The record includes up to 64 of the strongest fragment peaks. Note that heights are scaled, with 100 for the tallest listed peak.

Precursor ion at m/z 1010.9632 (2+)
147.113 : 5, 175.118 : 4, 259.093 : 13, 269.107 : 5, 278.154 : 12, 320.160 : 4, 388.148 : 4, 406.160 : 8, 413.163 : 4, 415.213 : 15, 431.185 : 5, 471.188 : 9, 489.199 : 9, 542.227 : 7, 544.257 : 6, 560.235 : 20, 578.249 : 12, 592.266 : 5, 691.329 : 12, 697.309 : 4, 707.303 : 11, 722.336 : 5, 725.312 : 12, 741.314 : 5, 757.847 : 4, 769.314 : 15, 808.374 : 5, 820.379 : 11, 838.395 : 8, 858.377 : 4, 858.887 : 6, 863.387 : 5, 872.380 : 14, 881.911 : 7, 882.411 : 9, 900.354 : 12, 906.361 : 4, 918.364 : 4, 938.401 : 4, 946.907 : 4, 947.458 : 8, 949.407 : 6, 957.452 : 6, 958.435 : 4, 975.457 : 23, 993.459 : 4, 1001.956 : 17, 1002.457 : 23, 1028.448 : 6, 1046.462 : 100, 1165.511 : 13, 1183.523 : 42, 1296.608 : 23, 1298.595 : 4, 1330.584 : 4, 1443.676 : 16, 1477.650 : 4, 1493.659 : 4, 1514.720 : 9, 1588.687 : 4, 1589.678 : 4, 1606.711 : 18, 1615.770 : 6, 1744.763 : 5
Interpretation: EEFTAFLHPEEFEHMK
Estimated probability: 99%
Alternatives: none
Chemical formula: C93H129N21O28S
Calculated mass: 2019.9037 Da
Precursor error: +4.0 ppm
Intensity explained: 85%
Cleavages seen: 14 of 15
Protein: Reticulocalbin-1 (RCN1, Q15293)
Order not shown by the fragments: none
Matched peaks: y1 +K 147.113; y2 +M 278.154; y3 +H 415.213; y4 +E 544.257; y5 +F 691.329; y6 +E 820.379; y7 +E 949.407; y8 +P 1046.462; y9 +H 1183.523; y9(2+) 592.266; y10 +L 1296.608; y11 +F 1443.676; y11(2+) 722.336; y12 +A 1514.720; y12(2+) 757.847; y13 +T 1615.770; y13(2+) 808.374; y14(2+) +F 881.911; b2 +EE 259.093; b3 +F 406.160; b5 +TA 578.249; b6 +F 725.312; b7 +L 838.395; b8 +H 975.457; b11 +PEE 1330.584; b12 +F 1477.650; b13 +E 1606.711; b14(2+) +H 872.380; y8-H2O 1028.448; y9-H2O 1165.511; b3-H2O 388.148; b4-H2O 489.199; b5-H2O 560.235; b6-H2O 707.303; b8-H2O 957.452; b13-H2O 1588.687; b14-H2O(2+) 863.387; a8 947.458; p-H2O(2+) 1001.956; p-NH3(2+) 1002.457; internal HM 269.107; internal FTA 320.160; internal PEEFEH 769.314; y14(2+) isotope 882.411; b13-H2O isotope 1589.678

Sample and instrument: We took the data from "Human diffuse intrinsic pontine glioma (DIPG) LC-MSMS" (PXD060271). This one is from Homo sapiens. Experimental condition: material: cells; extract: anti-Flag immunoprecipitation. Protease used: trypsin. These are HCD spectra acquired on Q Exactive HF.